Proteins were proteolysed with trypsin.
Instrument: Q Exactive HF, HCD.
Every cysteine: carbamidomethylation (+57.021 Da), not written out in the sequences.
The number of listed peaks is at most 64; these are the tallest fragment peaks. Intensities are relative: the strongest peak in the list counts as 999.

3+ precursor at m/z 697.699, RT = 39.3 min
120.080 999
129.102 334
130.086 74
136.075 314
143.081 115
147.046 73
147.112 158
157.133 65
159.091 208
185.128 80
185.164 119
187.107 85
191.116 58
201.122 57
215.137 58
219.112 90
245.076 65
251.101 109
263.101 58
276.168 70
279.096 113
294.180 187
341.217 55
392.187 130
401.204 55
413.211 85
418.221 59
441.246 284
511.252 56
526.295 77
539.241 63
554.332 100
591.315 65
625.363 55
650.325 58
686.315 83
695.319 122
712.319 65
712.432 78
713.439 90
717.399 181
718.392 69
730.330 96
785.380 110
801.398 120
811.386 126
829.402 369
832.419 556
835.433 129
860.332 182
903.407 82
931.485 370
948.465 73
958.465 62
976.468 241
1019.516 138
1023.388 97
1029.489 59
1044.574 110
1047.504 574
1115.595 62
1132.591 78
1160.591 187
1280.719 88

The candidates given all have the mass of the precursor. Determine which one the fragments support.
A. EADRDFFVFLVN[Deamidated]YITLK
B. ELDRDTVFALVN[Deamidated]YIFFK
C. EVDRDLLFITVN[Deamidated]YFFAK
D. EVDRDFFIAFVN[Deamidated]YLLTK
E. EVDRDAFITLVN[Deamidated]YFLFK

Best fit: B
Count of matched b and y ions: 1 for A, 14 for B, 1 for C, 1 for D and 10 for E.

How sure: 0.99
Peak labels:
147.112	y1
294.180	y2
441.246	y3
554.332	y4
717.399	y5
832.419	y6
931.485	y7
1044.574	y8
1115.595	y9
730.330	b6
829.402	b7
976.468	b8
1047.504	b9
1160.591	b10
129.102	y1-H2O
130.086	y1-NH3
276.168	y2-H2O
712.319	b6-H2O
811.386	b7-H2O
958.465	b8-H2O
1029.489	b9-H2O
215.137	a2
1019.516	a9
1132.591	a10
157.133	int(AL-CO)
185.128	int(AL)
191.116	int(FA-CO)
201.122	int(TV)
219.112	int(FA)
251.101	int(N[Deamidated]Y-CO)
279.096	int(N[Deamidated]Y)
120.080	imm(F)
136.075	imm(Y)